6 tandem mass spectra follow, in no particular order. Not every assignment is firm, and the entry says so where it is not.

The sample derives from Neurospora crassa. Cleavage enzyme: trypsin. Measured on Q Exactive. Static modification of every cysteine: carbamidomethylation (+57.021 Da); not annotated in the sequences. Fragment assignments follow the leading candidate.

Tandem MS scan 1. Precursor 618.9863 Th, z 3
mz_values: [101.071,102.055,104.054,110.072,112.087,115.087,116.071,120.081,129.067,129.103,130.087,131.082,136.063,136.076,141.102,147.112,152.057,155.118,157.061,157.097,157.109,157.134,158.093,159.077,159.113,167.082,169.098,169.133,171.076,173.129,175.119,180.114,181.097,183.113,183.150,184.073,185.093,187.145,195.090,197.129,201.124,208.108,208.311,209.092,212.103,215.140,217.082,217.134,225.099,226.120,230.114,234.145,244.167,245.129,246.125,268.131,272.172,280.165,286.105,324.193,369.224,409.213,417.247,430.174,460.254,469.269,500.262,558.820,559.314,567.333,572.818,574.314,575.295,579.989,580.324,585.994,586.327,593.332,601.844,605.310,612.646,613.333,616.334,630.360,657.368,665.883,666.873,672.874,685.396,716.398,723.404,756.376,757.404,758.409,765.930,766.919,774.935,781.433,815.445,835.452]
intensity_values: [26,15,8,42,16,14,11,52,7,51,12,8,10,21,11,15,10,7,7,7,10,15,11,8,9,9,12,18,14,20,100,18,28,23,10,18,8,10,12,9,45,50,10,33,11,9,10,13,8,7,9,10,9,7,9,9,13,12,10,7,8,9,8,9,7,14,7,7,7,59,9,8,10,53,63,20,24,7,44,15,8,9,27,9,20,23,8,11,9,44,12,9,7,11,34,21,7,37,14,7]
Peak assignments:
- 175.12: y1 +R
- 500.26: y4 +SHT
- 613.33: y5 +L
- 781.43: y7 +PA
- 469.27: y8++ +R
- 567.33: y10++ +PV
- 226.12: b2 +QP
- 157.11: y1-H2O
- 158.09: y1-NH3
- 558.82: y10-NH3++
- 601.84: y11-H3PO4++
- 665.88: y12-H3PO4++
- 716.40: y13-H3PO4++
- 756.38: y13-H2O++
- 765.93: y14-H3PO4++
- 208.11: b2-H2O
- 209.09: b2-NH3
- 409.21: b4-NH3
- 101.07: a1
- 585.99: p-H3PO4+++
- 612.65: p-H2O+++
- 110.07: immonium H
- 112.09: immonium R-NH3
- 586.33: p-H3PO4+++ M+1
Likeliest peptide: QPVTQS[Phospho]PVRPALSHTR with an M+1 precursor (firm, 98%)
Chemical formula: C76H129N26O26P
Matched intensity: 37%
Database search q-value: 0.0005
Protein: DUF4045 domain-containing protein (NCU00219, Q7RXK8)
Protein's organism: Neurospora crassa

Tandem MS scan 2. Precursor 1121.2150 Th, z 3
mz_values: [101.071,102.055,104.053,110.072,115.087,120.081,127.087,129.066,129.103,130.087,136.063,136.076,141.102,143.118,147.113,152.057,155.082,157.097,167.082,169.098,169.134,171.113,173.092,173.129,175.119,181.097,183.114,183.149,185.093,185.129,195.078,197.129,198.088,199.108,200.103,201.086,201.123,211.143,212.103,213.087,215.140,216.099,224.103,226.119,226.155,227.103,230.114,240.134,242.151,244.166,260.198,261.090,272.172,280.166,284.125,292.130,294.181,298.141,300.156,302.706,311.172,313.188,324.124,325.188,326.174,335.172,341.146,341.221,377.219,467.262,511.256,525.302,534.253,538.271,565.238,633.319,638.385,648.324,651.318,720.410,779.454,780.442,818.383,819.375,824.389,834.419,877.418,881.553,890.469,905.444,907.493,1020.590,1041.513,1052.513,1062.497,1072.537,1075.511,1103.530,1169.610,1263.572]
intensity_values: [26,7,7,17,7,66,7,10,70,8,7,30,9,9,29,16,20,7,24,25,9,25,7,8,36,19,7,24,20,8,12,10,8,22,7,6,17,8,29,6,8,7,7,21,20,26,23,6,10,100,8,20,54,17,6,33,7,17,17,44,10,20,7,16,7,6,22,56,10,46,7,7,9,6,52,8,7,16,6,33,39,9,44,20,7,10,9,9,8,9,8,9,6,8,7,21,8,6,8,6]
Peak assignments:
- 147.11: y1 +K
- 244.17: y2 +P
- 565.24: y5 +PGS[Phospho]
- 818.38: y8 +PGV
- 1075.51: y11 +ASV
- 538.27: y11++
- 834.42: b7
- 905.44: b8 +A
- 1052.51: b9 +F
- 129.10: y1-H2O
- 130.09: y1-NH3
- 226.16: y2-H2O
- 313.19: y3-H3PO4
- 157.10: y3-H3PO4++
- 467.26: y5-H3PO4
- 720.41: y8-H3PO4
- 212.10: int AAS-H2O
- 230.11: int AAS
- 311.17: int GVPG
- 101.07: immonium Q
- 120.08: immonium F
Likeliest peptide: RFVQTSDAFGQTFASLGQSGQAASVPGVPGS[Phospho]PK with an M+2 precursor (good, 85%)
Chemical formula: C144H224N41O50P
Matched intensity: 36%
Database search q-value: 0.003
Protein: Tan spore protein (ts, A3RNI1)
Protein's organism: Neurospora crassa

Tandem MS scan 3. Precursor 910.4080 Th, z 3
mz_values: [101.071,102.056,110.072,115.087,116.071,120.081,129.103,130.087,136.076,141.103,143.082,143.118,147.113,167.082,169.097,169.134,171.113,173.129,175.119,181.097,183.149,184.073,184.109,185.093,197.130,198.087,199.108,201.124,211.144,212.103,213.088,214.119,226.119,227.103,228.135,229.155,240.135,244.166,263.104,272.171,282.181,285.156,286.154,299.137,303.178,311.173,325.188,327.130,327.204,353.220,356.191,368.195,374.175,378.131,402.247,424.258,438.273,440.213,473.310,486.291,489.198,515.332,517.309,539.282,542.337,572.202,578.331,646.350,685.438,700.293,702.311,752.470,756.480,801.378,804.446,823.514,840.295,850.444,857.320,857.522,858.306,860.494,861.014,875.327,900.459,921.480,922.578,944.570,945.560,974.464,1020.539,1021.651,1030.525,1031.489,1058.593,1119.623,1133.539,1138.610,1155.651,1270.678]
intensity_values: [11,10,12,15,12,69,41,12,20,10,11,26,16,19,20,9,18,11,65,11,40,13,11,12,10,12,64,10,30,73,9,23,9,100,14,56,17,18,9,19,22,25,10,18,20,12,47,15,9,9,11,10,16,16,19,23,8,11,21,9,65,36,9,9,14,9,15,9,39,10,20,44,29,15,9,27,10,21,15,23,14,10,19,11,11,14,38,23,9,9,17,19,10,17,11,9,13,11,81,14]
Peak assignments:
- 175.12: y1 +R
- 303.18: y2 +Q
- 402.25: y3 +V
- 515.33: y4 +L
- 685.44: y6 +GI
- 756.48: y7 +A
- 857.52: y8 +T
- 1058.59: y10 +NS
- 1155.65: y11 +P
- 578.33: y11++
- 1270.68: y12 +D
- 286.15: y2-NH3
- 875.33: b9-H3PO4
- 282.18: int AIP
- 299.14: int PNS
- 327.13: int DPN
- 374.18: int PEF
- 489.20: int PEFD
- 700.29: int PEFDPN
- 101.07: immonium Q
- 102.06: immonium E
- 120.08: immonium F
Likeliest peptide: MS[Phospho]NASDDTAIPEFDPNSTAGILVQR (tentative, 45%); MSNAS[Phospho]DDTAIPEFDPNSTAGILVQR (speculative, 35%); MSNASDDT[Phospho]AIPEFDPNSTAGILVQR (speculative, 15%)
Protein: PH domain-containing protein (NCU03886, Q7RZE1)
Protein's organism: Neurospora crassa

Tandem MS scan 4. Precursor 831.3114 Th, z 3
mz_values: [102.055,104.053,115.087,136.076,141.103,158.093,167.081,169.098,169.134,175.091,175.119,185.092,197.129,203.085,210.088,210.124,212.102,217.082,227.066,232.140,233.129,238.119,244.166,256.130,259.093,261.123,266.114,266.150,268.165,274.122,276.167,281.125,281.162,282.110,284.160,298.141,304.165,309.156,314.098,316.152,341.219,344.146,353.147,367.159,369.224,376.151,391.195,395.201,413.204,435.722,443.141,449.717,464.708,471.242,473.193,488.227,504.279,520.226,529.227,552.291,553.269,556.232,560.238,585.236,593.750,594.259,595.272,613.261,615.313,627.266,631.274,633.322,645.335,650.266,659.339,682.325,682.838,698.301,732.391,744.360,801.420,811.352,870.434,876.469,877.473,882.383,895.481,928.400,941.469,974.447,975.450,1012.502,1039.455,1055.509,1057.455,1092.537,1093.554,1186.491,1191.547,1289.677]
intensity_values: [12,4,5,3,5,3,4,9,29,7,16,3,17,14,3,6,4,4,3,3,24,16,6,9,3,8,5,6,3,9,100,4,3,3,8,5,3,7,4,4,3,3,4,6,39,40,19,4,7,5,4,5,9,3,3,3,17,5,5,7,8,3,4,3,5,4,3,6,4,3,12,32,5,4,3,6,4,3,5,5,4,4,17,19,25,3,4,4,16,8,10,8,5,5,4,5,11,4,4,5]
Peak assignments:
- 175.12: y1 +R
- 276.17: y2 +T
- 391.20: y3 +D
- 504.28: y4 +L
- 633.32: y5 +E
- 732.39: y6 +V
- 261.12: b2 +PY
- 376.15: b3 +D
- 560.24: b5 +PS
- 631.27: b6 +A
- 744.36: b7 +L
- 158.09: y1-NH3
- 615.31: y5-H2O
- 801.42: y7-H3PO4
- 1039.46: y9-H3PO4
- 520.23: y9-H3PO4++
- 613.26: b6-H2O
- 928.40: b9-H3PO4
- 1057.46: b10-H3PO4
- 1186.49: b11-H3PO4
- 233.13: a2
- 238.12: int PSA-H2O
- 256.13: int PSA
- 102.06: immonium E
- 136.08: immonium Y
Likeliest peptide: PYDPSALS[Phospho]DEEAAS[Phospho]S[Phospho]VELDTR (firm, 98%)
Chemical formula: C94H149N24O49P3
Matched intensity: 42%
Protein: Heterochromatin protein 1 (hpo, Q1K612)
Protein's organism: Neurospora crassa

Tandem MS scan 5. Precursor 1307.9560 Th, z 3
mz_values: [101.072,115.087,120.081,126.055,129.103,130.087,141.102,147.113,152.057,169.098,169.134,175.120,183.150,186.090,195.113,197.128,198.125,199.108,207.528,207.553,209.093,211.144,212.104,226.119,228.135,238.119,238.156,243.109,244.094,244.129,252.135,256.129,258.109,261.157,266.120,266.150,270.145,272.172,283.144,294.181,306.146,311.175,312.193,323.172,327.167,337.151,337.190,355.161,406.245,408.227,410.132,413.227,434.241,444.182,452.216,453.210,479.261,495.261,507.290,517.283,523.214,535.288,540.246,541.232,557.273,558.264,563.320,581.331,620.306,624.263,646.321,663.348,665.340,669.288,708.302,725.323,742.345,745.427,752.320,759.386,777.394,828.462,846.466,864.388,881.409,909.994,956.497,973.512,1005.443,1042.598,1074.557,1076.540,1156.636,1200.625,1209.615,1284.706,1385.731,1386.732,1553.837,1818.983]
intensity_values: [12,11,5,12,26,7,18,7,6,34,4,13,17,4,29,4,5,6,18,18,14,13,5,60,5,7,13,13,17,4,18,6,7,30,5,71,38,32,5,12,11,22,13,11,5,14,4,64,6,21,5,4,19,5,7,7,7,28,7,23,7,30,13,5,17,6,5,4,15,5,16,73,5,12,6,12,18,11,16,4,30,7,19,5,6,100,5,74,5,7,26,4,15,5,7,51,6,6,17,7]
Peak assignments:
- 147.11: y1 +K
- 261.16: y2 +N
- 408.23: y3 +F
- 495.26: y4 +S
- 663.35: y6 +PA
- 777.39: y7 +N
- 973.51: y9 +PV
- 1074.56: y10 +T
- 1284.71: y12 +PI
- 1385.73: y13 +T
- 1553.84: y15 +PA
- 1818.98: y18 +PPA
- 909.99: y18++
- 444.18: b4
- 557.27: b5 +L
- 742.35: b7 +NA
- 129.10: y1-H2O
- 130.09: y1-NH3
- 244.13: y2-NH3
- 646.32: y6-NH3
- 323.17: y6-H2O++
- 759.39: y7-H2O
- 956.50: y9-NH3
- 540.25: b5-NH3
- 725.32: b7-NH3
- 881.41: b9-NH3
- 228.14: int AGV
- 238.12: int PAS-H2O
- 243.11: int NAG
- 252.14: int PAT-H2O
- 256.13: int PAS
- 258.11: int AAD
- 266.15: int PPA
- 270.15: int PAT
- 294.18: int TPI-H2O
- 306.15: int ASF
- 311.18: int PVN
- 312.19: int TPI
- 337.15: int PQE-H2O
- 337.19: int PAPA
- 355.16: int PQE
- 434.24: int PPAPA
- 452.22: int PQEP
- 479.26: int PVNPA
- 535.29: int PPAPAT
- 581.33: int PATPIT
- 620.31: int PQEPPA
- 101.07: immonium Q
- 120.08: immonium F
- 1386.73: y13 M+1
Likeliest peptide: SNQNLNAGVT[Phospho]PAADADQPQEPPAPATPITPVNPASFNK with an M+2 precursor (good, 85%)
Chemical formula: C166H260N47O61P
Matched intensity: 64%
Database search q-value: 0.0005
Protein: SOM1 protein (NCU05791, V5IKI4)
Protein's organism: Neurospora crassa

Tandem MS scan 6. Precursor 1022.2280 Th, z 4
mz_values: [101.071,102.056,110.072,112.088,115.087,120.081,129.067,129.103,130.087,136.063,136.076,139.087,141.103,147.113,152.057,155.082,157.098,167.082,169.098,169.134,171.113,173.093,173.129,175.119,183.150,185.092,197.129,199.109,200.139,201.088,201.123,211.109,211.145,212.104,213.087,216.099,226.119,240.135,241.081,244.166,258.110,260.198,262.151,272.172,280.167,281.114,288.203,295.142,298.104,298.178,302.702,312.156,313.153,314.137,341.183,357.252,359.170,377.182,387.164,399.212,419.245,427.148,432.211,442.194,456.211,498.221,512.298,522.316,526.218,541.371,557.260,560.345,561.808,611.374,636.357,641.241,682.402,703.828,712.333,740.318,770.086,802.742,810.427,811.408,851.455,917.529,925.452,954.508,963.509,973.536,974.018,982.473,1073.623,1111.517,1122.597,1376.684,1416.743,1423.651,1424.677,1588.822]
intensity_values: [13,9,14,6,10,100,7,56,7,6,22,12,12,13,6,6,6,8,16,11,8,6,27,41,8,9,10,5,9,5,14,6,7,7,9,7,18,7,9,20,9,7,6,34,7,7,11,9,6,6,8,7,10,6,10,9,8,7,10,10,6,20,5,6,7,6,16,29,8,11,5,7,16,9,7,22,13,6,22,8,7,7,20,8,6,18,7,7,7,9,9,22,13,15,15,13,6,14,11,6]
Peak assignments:
- 175.12: y1 +R
- 288.20: y2 +I
- 522.32: y4 +PH
- 636.36: y5 +N
- 810.43: y7 +SS
- 925.45: y8 +D
- 982.47: y9 +G
- 1111.52: y10 +E
- 1423.65: y13 +PSQ
- 712.33: y13++
- 200.14: b2 +AK
- 703.83: y13-NH3++
- 101.07: immonium Q
- 102.06: immonium E
- 110.07: immonium H
- 112.09: immonium R-NH3
Likeliest peptide: AKQGTES[Phospho]PALATSSTPDKPASLAAGNEPSQEGDSSNPHIR with an M+2 precursor (tentative, 60%); AKQGT[Phospho]ESPALATSSTPDKPASLAAGNEPSQEGDSSNPHIR with an M+2 precursor (speculative, 10%); AKQGTESPALATSST[Phospho]PDKPASLAAGNEPSQEGDSSNPHIR with an M+2 precursor (speculative, 10%)